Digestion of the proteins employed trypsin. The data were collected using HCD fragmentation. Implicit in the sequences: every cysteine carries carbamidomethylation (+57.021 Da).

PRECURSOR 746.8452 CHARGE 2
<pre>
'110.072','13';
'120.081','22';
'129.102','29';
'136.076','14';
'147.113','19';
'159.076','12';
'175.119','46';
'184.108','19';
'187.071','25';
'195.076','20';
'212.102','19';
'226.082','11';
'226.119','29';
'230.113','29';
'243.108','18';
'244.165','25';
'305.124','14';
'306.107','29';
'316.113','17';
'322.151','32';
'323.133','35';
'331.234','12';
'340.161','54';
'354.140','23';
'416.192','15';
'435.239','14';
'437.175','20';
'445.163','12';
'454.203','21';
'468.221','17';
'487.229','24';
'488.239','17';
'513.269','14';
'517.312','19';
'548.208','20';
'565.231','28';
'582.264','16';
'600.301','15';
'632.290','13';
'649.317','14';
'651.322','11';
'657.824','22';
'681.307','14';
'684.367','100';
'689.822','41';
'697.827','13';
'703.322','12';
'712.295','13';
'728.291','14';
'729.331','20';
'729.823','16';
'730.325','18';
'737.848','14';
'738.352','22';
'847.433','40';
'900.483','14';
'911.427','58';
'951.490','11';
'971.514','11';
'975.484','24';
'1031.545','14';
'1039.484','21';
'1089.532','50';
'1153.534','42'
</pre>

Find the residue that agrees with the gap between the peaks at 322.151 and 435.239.
Taking the difference yields 113.088, in agreement with leucine or isoleucine (L/I), residue mass 113.084.

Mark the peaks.
y6-CH4SO = 684.367; y7 = 911.427; b3 = 340.161; y9-CH4SO = 1089.532; y1 = 175.119; y9 = 1153.534; y11++ = 689.822; y7-CH4SO = 847.433; b3-NH3 = 323.133; y2 = 322.151; b5-NH3 = 565.231; y8-CH4SO = 975.484; precursor-H2O++ isotope = 738.352; y11-CH4SO++ = 657.824; b4 = 454.203; y8 = 1039.484; b2-NH3 = 195.076; b4-NH3 = 437.175; a2 = 184.108; b2 = 212.102; PQNQ internal = 468.221; b5 = 582.264; precursor-H2O++ = 737.848; y11-NH3++ = 681.307; y2-NH3 = 305.124; y3 = 435.239; Y immonium = 136.076; b6-NH3 = 728.291; y10-H2O++ = 632.290

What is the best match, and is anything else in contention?
NPQNQYPSELM[Oxidation]R
Assignment confidence: very strong, 99%
Runners-up: -